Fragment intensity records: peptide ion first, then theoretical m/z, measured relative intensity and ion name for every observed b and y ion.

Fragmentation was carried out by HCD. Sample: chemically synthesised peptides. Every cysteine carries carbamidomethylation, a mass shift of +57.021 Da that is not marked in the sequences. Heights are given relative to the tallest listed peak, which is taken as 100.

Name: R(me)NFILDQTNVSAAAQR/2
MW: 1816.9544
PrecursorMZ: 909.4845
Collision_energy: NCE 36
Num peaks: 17
175.1190 39 y1
374.2146 5 y3
558.7935 5 b9++
603.3209 9 y6
658.4035 6 b5
702.3893 6 y7
773.4304 100 b6
901.4890 53 b7
917.4799 6 y9
1045.5385 85 y10
1116.5796 6 b9
1160.5654 22 y11
1215.6481 7 b10
1273.6495 17 y12
1302.6801 5 b11
1386.7335 7 y13
1533.8020 9 y14

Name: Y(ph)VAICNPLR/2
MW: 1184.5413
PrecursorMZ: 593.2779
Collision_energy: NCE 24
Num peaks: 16
175.1190 5 y1
330.1683 2 y5++
343.1053 51 b2
385.2558 19 y3
386.7104 3 y6++
414.1425 60 b3
422.2289 15 y7++
471.7631 4 y8++
499.2987 16 y4
527.2265 13 b4
659.3293 88 y5
687.2572 4 b5
772.4134 55 y6
801.3001 3 b6
843.4506 100 y7
1011.4370 2 b8

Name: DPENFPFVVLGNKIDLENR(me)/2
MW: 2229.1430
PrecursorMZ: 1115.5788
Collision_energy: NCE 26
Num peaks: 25
189.1346 3 y1
303.1775 7 y2
342.1296 2 b3
432.2201 3 y3
456.1725 14 b4
545.3042 13 y4
603.2409 33 b5
660.3311 6 y5
773.4152 2 y6
814.4620 29 y14++
847.3621 2 b7
887.9962 11 y15++
901.5101 2 y7
945.0176 13 y16++
946.4305 8 b8
1009.5389 11 y17++
1015.5531 3 y8
1045.4989 8 b9
1058.0653 100 y18++
1072.5746 20 y9
1158.5830 6 b10
1185.6586 20 y10
1284.7271 19 y11
1383.7954 3 y12
1627.9166 22 y14

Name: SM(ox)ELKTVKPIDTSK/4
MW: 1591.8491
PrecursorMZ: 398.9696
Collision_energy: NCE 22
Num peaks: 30
147.1128 17 y1
168.0999 2 y3++
234.1448 8 y2
235.0747 27 b2
303.1518 8 b5++
330.1940 15 y9+++
330.6818 33 y6++
335.1925 27 y3
344.1916 5 b9+++
364.1173 39 b3
372.8923 36 y10+++
410.5870 52 y11+++
420.2286 13 b11+++
444.2635 12 y8++
450.2195 37 y4
453.6012 56 y12+++
477.2014 14 b4
482.9218 8 b13+++
494.7873 79 y9++
502.6130 100 y13+++
515.7837 2 b9++
558.8348 6 y10++
563.3035 11 y5
615.3768 5 y11++
629.8392 8 b11++
660.3563 46 y6
680.3630 5 b12++
706.3440 2 b6
788.4512 7 y7
805.4124 4 b7

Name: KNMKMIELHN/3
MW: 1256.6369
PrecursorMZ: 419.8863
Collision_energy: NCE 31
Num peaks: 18
133.0608 49 y1
243.1452 16 b2
270.1197 100 y2
313.1689 10 y5++
317.1642 8 b5++
374.1856 27 b3
383.2037 39 y3
442.7366 16 y7++
502.2806 43 b4
508.2568 18 y8++
512.2463 65 y4
563.2990 12 b9++
565.2783 29 y9++
625.3304 61 y5
633.3211 10 b5
756.3709 39 y6
884.4658 16 y7
988.5318 4 b8

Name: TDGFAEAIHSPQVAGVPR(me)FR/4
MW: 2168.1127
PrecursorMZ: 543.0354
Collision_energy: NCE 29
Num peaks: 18
217.0819 26 b2
274.1034 12 b3
380.8927 1 y10+++
455.5897 17 y12+++
493.2844 6 y13+++
516.9634 12 y14+++
559.9777 14 y15+++
570.8354 38 y10++
583.6567 74 y16+++
614.3515 51 y11++
632.6795 14 y17+++
651.6866 100 y18+++
682.8809 75 y12++
690.0289 27 y19+++
739.4230 23 y13++
774.9415 21 y14++
839.4628 15 y15++
874.9814 7 y16++

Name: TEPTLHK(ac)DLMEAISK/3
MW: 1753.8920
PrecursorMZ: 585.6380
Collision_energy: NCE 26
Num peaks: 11
231.0975 16 b2
234.1448 3 y2
418.2660 1 y4
547.3086 2 y5
607.3159 3 y10++
663.8579 3 y11++
678.3491 2 y6
714.3818 3 y12++
762.9081 100 y13++
906.4601 2 y8
1076.5657 2 y9